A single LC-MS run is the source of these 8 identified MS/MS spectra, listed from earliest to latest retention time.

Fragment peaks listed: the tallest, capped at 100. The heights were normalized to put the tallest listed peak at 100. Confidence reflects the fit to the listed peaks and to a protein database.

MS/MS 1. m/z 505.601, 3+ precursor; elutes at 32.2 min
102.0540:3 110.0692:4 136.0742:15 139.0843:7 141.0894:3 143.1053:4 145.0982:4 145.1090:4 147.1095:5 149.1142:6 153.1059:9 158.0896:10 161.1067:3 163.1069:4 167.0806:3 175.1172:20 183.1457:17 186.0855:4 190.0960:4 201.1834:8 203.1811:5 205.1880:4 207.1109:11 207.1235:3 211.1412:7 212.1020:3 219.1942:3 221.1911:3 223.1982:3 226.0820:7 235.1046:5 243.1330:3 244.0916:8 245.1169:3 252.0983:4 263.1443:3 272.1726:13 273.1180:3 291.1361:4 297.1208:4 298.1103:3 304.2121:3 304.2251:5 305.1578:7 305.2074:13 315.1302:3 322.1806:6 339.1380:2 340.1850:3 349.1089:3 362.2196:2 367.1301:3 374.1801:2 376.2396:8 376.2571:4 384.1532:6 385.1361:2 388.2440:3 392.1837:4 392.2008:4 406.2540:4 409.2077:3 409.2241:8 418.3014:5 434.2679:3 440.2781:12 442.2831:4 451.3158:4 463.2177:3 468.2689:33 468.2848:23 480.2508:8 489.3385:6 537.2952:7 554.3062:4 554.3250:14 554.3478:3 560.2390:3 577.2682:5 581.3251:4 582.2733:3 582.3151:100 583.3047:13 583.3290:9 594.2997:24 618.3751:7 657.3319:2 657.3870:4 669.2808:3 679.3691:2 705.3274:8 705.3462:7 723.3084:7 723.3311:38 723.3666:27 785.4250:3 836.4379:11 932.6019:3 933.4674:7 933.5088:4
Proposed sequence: (itraq8)-YNPLENASFR (99%)
Fragment matches: 175.1172 = y1, 322.1806 = y2, 409.2241 = y3, 480.2508 = y4, 594.2997 = y5, 723.3311 = y6, 836.4379 = y7, 933.4674 = y8, 468.2689 = b1, 582.3151 = b2, 679.3691 = b3, 158.0896 = y1-NH3, 305.1578 = y2-NH3, 392.1837 = y3-NH3, 463.2177 = y4-NH3, 577.2682 = y5-NH3, 705.3274 = y6-H2O, 440.2781 = a1, 554.3250 = a2, 183.1457 = internal PL-CO, 186.0855 = internal NA, 207.1109 = internal SF-CO, 211.1412 = internal PL, 212.1020 = internal NP, 226.0820 = internal EN-H2O, 235.1046 = internal SF, 243.1330 = internal LE, 244.0916 = internal EN, 273.1180 = internal NAS, 315.1302 = internal ENA, 340.1850 = internal PLE, 102.0540 = imm(E), 136.0742 = imm(Y), 305.2074 = whole tag

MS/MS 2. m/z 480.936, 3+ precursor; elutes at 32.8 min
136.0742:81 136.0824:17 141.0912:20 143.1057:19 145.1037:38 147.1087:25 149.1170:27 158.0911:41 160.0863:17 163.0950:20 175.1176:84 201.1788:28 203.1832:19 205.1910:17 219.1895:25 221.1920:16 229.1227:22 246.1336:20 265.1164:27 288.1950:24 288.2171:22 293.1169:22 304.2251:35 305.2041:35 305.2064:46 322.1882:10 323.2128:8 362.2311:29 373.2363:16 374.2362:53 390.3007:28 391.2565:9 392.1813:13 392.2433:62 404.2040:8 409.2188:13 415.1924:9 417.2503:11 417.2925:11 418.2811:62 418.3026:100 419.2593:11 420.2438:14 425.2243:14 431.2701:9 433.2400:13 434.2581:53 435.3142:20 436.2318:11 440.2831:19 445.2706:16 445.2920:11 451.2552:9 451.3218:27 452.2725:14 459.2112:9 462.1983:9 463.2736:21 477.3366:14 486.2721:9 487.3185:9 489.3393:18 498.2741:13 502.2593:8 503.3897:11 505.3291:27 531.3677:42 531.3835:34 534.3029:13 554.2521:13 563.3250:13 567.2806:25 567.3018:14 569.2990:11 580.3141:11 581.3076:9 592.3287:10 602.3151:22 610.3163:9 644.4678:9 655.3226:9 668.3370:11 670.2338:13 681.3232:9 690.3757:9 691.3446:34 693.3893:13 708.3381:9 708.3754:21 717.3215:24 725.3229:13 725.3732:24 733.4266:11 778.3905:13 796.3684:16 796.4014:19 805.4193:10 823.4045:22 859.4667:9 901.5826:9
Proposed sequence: (itraq8)-SIIDQYELR (99%)
Fragment matches: 175.1176 = y1, 417.2503 = y3, 580.3141 = y4, 708.3754 = y5, 823.4045 = y6, 392.2433 = b1, 505.3291 = b2, 733.4266 = b4, 158.0911 = y1-NH3, 691.3446 = y5-NH3, 487.3185 = b2-H2O, 477.3366 = a2, 136.0742 = imm(Y)

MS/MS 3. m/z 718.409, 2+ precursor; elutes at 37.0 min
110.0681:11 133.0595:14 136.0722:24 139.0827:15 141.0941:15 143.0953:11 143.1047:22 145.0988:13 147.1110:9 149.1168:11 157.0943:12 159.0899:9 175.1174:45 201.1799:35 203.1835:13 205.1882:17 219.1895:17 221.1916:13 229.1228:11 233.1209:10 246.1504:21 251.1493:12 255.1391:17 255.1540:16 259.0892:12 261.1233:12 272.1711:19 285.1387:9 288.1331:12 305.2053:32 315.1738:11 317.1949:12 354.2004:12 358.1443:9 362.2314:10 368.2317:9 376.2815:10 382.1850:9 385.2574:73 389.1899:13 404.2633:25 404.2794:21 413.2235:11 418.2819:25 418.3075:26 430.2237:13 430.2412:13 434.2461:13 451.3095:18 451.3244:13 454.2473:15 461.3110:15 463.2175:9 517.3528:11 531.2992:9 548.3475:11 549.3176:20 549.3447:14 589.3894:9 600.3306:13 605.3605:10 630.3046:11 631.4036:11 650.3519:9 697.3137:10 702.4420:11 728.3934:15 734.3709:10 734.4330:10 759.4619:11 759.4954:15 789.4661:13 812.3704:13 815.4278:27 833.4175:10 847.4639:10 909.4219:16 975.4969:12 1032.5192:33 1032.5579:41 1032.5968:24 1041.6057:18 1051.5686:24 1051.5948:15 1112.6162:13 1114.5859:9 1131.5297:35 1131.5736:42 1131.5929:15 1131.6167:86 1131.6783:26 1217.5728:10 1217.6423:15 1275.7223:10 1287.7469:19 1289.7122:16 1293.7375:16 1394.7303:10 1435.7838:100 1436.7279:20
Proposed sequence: (itraq8)-VGQISFDLPR (99%)
Fragment matches: 175.1174 = y1, 272.1711 = y2, 385.2574 = y3, 734.3709 = y6, 847.4639 = y7, 1032.5579 = y9, 404.2794 = b1, 461.3110 = b2, 702.4420 = b4, 789.4661 = b5, 1051.5686 = b7, 368.2317 = y3-NH3, 315.1738 = y5-H2O++, 376.2815 = a1

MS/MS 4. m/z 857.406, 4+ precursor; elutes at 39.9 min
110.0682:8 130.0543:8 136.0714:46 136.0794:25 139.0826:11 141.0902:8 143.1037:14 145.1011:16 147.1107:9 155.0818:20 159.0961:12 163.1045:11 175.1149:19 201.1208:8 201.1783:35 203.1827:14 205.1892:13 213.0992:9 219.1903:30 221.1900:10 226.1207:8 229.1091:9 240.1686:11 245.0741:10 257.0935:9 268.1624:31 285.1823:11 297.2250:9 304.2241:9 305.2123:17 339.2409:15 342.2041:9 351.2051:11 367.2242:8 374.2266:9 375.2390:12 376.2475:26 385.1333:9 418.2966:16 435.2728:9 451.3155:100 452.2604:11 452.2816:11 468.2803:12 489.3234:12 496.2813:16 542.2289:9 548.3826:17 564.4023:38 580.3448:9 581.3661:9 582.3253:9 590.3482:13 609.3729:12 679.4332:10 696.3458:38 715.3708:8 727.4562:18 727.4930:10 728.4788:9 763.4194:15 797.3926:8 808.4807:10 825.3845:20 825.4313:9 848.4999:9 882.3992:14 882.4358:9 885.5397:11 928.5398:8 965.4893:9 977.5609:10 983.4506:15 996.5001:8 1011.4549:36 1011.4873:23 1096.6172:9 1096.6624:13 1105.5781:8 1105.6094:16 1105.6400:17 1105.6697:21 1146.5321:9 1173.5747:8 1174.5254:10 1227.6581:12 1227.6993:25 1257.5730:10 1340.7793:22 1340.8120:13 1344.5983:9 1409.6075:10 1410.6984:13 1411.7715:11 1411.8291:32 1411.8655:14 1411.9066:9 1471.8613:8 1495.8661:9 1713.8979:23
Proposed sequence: (itraq8)-VFDPDSLDPDRC(cam)ESC(cam)YGAETEDIK(itraq8) (90%)
Fragment matches: 451.3155 = y1, 564.4023 = y2, 679.4332 = y3, 808.4807 = y4, 1011.4549 = y14++, 763.4194 = b4, 965.4893 = b6, 305.2123 = whole tag

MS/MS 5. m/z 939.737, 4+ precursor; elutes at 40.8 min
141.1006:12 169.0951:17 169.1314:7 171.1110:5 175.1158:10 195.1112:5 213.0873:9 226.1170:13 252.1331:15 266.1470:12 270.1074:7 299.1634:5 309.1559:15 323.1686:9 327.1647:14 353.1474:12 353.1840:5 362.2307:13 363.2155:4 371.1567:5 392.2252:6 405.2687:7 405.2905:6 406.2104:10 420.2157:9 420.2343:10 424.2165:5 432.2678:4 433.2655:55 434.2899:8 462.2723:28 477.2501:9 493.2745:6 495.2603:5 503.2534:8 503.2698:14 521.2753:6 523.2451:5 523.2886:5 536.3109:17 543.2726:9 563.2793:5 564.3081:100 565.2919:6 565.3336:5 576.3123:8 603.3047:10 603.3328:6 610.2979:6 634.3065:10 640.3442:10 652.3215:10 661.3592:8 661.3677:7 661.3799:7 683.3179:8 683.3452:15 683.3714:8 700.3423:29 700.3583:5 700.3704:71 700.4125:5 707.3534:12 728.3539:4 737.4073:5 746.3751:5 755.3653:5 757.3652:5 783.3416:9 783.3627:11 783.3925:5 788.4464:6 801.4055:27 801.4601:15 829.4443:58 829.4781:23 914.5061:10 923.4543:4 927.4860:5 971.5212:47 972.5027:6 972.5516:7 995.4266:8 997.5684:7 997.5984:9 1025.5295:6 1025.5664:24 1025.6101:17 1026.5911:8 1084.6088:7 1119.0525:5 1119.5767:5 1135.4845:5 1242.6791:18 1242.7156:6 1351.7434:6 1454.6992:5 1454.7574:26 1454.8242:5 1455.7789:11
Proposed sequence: (itraq8)-GAMPPAPVPAGTPAPPGPATMMPDGTLGLTPPTTER (90%)
Fragment matches: 175.1158 = y1, 603.3047 = y5, 700.3583 = y6, 801.4055 = y7, 914.5061 = y8, 971.5212 = y9, 1084.6088 = y10, 1242.6791 = y12, 1454.7574 = y14, 1119.0525 = y22++, 362.2307 = b1, 433.2655 = b2, 564.3081 = b3, 661.3677 = b4, 829.4443 = b6, 1025.5664 = b8, 1351.7434 = b12, 683.3452 = y6-NH3, 783.3925 = y7-H2O, 477.2501 = y9-H2O++, 405.2687 = a2, 536.3109 = a3, 801.4601 = a6, 997.5684 = a8, 226.1170 = internal PAG, 252.1331 = internal PPG, 266.1470 = internal PPA, 270.1074 = internal PDG, 323.1686 = internal APPG, 327.1647 = internal PAGT, 371.1567 = internal PDGT, 424.2165 = internal PAGTP, 523.2886 = internal PVPAGT

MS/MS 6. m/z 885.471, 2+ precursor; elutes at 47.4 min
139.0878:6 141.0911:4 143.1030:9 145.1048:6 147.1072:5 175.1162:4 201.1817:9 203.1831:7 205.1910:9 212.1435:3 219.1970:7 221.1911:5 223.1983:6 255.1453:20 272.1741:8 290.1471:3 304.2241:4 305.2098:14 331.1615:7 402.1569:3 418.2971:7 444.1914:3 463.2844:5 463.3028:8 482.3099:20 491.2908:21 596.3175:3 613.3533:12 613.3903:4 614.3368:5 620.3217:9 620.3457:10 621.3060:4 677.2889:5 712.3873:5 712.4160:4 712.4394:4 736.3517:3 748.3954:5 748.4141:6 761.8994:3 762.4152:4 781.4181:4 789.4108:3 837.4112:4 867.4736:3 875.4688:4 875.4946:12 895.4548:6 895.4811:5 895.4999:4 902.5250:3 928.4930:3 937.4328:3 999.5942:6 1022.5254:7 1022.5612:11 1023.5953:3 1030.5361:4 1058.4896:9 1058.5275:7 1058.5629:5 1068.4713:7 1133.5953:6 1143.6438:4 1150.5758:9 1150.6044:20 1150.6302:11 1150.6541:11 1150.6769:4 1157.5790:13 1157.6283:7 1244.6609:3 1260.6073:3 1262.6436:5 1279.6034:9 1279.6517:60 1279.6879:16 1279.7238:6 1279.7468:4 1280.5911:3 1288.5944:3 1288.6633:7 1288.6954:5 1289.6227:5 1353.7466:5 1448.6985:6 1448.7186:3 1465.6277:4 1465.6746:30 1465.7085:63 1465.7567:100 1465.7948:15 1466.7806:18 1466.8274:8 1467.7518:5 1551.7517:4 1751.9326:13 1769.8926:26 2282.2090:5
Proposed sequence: (itraq8)-WEQFYVMPLPR (99%)
Fragment matches: 175.1162 = y1, 272.1741 = y2, 482.3099 = y4, 613.3533 = y5, 712.4160 = y6, 875.4688 = y7, 1022.5612 = y8, 1150.6044 = y9, 1279.6517 = y10, 491.2908 = b1, 620.3457 = b2, 748.3954 = b3, 895.4548 = b4, 1058.5275 = b5, 1157.5790 = b6, 255.1453 = y2-NH3, 596.3175 = y5-NH3, 1133.5953 = y9-NH3, 1262.6436 = y10-NH3, 463.3028 = a1, 867.4736 = a4, 1030.5361 = a5

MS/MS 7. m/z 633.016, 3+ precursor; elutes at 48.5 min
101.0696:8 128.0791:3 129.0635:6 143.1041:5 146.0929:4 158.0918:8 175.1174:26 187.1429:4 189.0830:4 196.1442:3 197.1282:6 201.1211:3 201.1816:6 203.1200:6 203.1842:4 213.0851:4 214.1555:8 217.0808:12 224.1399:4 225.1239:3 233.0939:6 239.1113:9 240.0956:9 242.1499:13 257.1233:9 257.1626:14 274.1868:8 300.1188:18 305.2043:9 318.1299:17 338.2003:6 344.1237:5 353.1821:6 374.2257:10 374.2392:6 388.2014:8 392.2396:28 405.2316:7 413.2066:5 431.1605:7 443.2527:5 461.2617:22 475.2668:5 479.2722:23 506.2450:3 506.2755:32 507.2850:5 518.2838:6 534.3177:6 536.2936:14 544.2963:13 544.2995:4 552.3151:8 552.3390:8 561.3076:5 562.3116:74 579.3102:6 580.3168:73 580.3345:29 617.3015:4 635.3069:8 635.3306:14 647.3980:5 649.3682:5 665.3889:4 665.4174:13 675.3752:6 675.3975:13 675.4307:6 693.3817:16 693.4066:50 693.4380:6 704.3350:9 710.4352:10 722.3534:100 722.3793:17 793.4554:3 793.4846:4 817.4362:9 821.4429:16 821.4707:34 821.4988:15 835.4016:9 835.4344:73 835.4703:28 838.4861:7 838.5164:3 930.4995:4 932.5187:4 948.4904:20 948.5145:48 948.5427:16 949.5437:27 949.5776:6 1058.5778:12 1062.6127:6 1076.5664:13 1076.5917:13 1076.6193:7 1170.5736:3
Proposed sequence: (itraq8)-SSTLQQLISETMVR (99%)
Fragment matches: 175.1174 = y1, 274.1868 = y2, 405.2316 = y3, 203.1200 = y3++, 506.2755 = y4, 635.3069 = y5, 722.3534 = y6, 835.4344 = y7, 948.5145 = y8, 1076.5664 = y9, 392.2396 = b1, 479.2722 = b2, 580.3168 = b3, 693.4066 = b4, 821.4707 = b5, 949.5437 = b6, 1062.6127 = b7, 158.0918 = y1-NH3, 257.1626 = y2-NH3, 388.2014 = y3-NH3, 617.3015 = y5-H2O, 704.3350 = y6-H2O, 817.4362 = y7-H2O, 930.4995 = y8-H2O, 1058.5778 = y9-H2O, 461.2617 = b2-H2O, 562.3116 = b3-H2O, 675.3975 = b4-H2O, 552.3390 = a3, 201.1211 = internal IS, 214.1555 = internal LQ-CO, 217.0808 = internal SE, 233.0939 = internal TM, 242.1499 = internal LQ, 257.1233 = internal QQ, 300.1188 = internal SET-H2O, 318.1299 = internal SET, 443.2527 = internal LISE, 101.0696 = imm(Q)

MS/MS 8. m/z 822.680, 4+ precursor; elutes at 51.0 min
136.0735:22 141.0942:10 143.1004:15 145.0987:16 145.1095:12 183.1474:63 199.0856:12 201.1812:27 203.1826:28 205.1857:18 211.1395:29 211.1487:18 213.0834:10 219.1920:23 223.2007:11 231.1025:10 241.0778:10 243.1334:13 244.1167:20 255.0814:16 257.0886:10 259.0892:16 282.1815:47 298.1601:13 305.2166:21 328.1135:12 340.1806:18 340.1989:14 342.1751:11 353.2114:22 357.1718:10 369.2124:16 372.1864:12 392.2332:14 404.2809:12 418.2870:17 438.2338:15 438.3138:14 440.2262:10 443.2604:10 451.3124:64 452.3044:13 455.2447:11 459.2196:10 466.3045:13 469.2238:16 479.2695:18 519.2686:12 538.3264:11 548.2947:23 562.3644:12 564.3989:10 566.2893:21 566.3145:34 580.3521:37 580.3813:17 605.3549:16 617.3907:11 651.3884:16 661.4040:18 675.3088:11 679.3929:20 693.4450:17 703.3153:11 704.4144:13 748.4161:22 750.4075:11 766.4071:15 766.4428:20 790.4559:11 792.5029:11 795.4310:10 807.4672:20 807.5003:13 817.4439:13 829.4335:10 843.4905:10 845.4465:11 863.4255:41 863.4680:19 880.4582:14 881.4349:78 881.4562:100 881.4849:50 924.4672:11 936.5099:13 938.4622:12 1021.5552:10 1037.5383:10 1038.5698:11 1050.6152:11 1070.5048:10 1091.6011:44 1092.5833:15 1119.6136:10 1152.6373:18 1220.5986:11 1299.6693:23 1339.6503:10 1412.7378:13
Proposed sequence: (itraq8)-SSSLSDPLEESSPIAAIFDTENLEK(itraq8) (90%)
Fragment matches: 451.3124 = y1, 580.3521 = y2, 693.4450 = y3, 807.5003 = y4, 1299.6693 = y8, 1412.7378 = y9, 479.2695 = b2, 566.3145 = b3, 679.3929 = b4, 881.4562 = b6, 1091.6011 = b8, 790.4559 = y4-NH3, 548.2947 = b3-H2O, 748.4161 = b5-H2O, 863.4255 = b6-H2O, 282.1815 = internal PIA, 369.2124 = internal SPIA, 466.3045 = internal PIAAI

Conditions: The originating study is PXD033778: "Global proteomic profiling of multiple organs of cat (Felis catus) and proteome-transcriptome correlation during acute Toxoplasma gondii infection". This one is from Felis catus. For digestion, trypsin was used. Spectrometer: TripleTOF 5600.